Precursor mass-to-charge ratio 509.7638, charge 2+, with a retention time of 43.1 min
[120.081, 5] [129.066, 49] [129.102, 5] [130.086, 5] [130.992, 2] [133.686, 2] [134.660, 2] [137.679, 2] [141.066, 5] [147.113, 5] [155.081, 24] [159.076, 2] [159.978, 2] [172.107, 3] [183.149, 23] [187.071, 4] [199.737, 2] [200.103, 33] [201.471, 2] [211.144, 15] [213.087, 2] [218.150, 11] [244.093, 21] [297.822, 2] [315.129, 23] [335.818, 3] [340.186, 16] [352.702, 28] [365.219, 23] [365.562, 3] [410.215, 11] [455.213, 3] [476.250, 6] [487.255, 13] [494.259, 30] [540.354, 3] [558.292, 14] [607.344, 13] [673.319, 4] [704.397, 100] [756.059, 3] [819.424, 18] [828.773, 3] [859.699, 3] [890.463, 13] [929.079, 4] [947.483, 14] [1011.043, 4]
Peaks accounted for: 147.113 = y(1), 218.150 = y(2), 365.219 = y(3), 494.259 = y(4), 607.344 = y(5), 704.397 = y(6), 352.702 = y(6)++, 819.424 = y(7), 410.215 = y(7)++, 890.463 = y(8), 947.483 = y(9), 129.066 = b(2), 200.103 = b(3), 315.129 = b(4), 129.102 = y(1)-H2O, 130.086 = y(1)-NH3, 476.250 = y(4)-H2O, 172.107 = a(3), 159.076 = int AD-CO, 183.149 = int PI-CO, 187.071 = int AD, 211.144 = int PI, 213.087 = int DP, 244.093 = int GAD, 340.186 = int PIE, 455.213 = int DPIE, 487.255 = int PIEF, 558.292 = int PIEFA, 120.081 = imm F
Call: AGADPIEFAK
Assignment confidence: confident, 99%
Alternatives: none
Mods: none | Chemical formula: C46H71N11O15 | Precursor error: -0.1 ppm | Share of listed intensity explained: 87% | Bonds covered: 9 of 9 | Protein's organism: Candidatus Thiodictyon | Neutral mass: 1017.513 Da | Order taken from the database: none

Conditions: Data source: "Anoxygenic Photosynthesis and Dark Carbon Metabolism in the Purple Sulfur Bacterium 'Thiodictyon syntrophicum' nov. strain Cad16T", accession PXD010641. The biological material was derived from Candidatus Thiodictyon syntrophicum str. Cad16. Proteolysis: trypsin. Spectra were acquired by HCD fragmentation; the instrument was Q Exactive.